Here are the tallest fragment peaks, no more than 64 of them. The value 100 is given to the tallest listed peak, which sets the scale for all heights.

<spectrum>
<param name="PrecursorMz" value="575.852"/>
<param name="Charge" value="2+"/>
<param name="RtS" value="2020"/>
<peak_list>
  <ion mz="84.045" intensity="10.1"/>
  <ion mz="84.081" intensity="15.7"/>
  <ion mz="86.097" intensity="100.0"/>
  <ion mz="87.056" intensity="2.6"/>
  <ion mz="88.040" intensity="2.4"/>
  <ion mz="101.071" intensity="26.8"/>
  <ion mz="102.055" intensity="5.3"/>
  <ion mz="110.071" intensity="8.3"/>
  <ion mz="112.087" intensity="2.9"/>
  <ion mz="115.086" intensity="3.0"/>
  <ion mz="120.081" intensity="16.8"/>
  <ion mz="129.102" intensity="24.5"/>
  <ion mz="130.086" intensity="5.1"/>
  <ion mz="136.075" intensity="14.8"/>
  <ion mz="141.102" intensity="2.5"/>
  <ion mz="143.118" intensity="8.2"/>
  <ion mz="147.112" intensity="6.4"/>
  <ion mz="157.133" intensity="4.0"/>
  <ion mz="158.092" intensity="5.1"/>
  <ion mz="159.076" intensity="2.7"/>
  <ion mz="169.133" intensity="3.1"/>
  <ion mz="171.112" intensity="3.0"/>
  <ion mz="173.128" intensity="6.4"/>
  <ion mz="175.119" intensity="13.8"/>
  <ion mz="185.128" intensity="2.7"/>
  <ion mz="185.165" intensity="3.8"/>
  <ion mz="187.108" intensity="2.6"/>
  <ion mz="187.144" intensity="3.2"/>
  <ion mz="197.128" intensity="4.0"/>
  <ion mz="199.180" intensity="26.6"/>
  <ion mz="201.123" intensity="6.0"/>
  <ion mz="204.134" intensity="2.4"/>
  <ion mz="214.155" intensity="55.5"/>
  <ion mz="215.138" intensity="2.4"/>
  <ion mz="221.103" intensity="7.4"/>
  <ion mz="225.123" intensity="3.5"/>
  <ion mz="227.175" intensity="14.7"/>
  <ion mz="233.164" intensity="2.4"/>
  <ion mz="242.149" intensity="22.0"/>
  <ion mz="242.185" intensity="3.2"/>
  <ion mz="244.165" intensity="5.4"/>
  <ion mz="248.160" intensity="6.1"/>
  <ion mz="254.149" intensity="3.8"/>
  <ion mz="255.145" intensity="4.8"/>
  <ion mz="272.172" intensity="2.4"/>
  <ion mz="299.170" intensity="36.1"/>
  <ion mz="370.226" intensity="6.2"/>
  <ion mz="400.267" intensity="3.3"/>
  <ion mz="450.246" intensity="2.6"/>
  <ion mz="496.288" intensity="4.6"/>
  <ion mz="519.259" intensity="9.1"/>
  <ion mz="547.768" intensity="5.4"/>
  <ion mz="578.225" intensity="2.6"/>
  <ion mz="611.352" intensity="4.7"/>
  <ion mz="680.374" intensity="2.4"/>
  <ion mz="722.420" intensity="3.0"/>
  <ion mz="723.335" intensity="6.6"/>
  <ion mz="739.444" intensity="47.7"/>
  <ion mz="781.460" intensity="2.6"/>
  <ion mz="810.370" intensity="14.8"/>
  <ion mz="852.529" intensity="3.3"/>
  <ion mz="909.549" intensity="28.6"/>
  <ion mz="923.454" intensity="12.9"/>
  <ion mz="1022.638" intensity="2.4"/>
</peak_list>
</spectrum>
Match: [+57.0215]-ALGLPLERPK 85% or anything else 15%
PTMs: carbamidomethylation on the N-terminus
Molecular formula: C52H91N15O14
Theoretical neutral mass: 1149.6870 Da
Intensity explained: 63%
Backbone bonds with an ion: 7 of 9
Protein match: Citrate synthase (PHATRDRAFT_30145, B7G9P5)
Protein positions: 449-458
Precursor neutral mass: 1149.689 Da
Residues whose order the peaks leave open: P5-E7
Identified fragments:
* 84.045 = Imm-E-H2O
* 84.081 = Imm-K-NH3
* 86.097 = Imm-L/I
* 101.071 = a1
* 102.055 = Imm-E
* 112.087 = Imm-R-NH3
* 129.102 = y1-H2O
* 130.086 = y1-NH3
* 143.118 = int. LG-CO
* 147.112 = y1
* 171.112 = int. LG
* 214.155 = a2
* 242.149 = b2
* 244.165 = y2
* 299.170 = b3
* 370.226 = y6(2+)
* 400.267 = y3
* 496.288 = int. PLER
* 722.420 = y6-NH3
* 739.444 = y6
* 852.529 = y7
* 909.549 = y8
* 1022.638 = y9

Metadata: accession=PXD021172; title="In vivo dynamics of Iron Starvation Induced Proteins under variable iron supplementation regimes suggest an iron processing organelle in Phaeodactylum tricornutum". The analysed material came from Phaeodactylum tricornutum. Recorded for this sample: material: cells. Enzymatic digestion was performed using trypsin. Source instrument: Q Exactive Plus.